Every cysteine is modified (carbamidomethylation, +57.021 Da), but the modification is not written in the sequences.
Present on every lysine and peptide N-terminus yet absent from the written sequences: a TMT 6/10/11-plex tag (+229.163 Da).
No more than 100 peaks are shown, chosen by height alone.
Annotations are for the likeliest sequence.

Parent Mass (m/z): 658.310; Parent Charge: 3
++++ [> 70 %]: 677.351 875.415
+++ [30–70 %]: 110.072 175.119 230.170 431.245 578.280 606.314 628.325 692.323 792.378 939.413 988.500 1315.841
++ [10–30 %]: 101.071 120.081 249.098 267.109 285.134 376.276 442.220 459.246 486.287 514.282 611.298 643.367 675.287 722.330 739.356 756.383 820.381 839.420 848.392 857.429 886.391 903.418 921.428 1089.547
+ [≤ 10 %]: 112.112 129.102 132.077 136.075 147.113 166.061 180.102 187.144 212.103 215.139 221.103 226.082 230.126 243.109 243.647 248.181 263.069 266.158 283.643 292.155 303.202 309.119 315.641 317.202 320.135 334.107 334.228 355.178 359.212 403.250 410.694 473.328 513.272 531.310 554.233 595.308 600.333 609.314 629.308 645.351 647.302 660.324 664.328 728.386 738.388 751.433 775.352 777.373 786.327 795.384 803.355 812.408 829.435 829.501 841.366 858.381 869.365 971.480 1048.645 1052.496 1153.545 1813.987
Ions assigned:
| m/z | ion |
|---|---|
| 175.119 | y1 |
| 459.246 | y3 |
| 230.126 | y3++ |
| 606.314 | y4 |
| 677.351 | y5 |
| 792.378 | y6 |
| 939.413 | y7 |
| 1052.496 | y8 |
| 1153.545 | y9 |
| 317.202 | b1 |
| 431.245 | b2 |
| 578.280 | b3 |
| 692.323 | b4 |
| 820.381 | b5 |
| 921.428 | b6 |
| 442.220 | y3-NH3 |
| 660.324 | y5-NH3 |
| 775.352 | y6-NH3 |
| 875.415 | y7-CH4SO |
| 988.500 | y8-CH4SO |
| 1089.547 | y9-CH4SO |
| 514.282 | b3-CH4SO |
| 628.325 | b4-CH4SO |
| 756.383 | b5-CH4SO |
| 803.355 | b5-NH3 |
| 857.429 | b6-CH4SO |
| 903.418 | b6-H2O |
| 403.250 | a2 |
| 664.328 | a4 |
| 187.144 | int(TI-CO) |
| 215.139 | int(TI) |
| 243.109 | int(NQ) |
| 263.069 | int(M(ox)D) |
| 285.134 | int(FH) |
| 334.107 | int(M(ox)DA) |
| 101.071 | Q immonium |
| 110.072 | H immonium |
| 120.081 | F immonium |
| 230.170 | tag ion |
Best match: SNM(ox)NQTIM(ox)DAFHFR, 99%
Mods: oxidation on M3 and oxidation on M8
Chemical formula: C81[13C]4H130N23[15N]O26S2
Calculated mass: 1971.9134 Da
Matched intensity: 67%
Protein: Putative NAD(P)H nitroreductase SAV2523 (SAV2523, Q99RB2)
Organism: Staphylococcus aureus
Neutral mass: 1971.908 Da

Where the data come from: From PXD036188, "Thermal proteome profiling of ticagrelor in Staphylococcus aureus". The biological material was derived from Staphylococcus aureus. The protease here was trypsin. The experiment used Q Exactive as its mass spectrometer.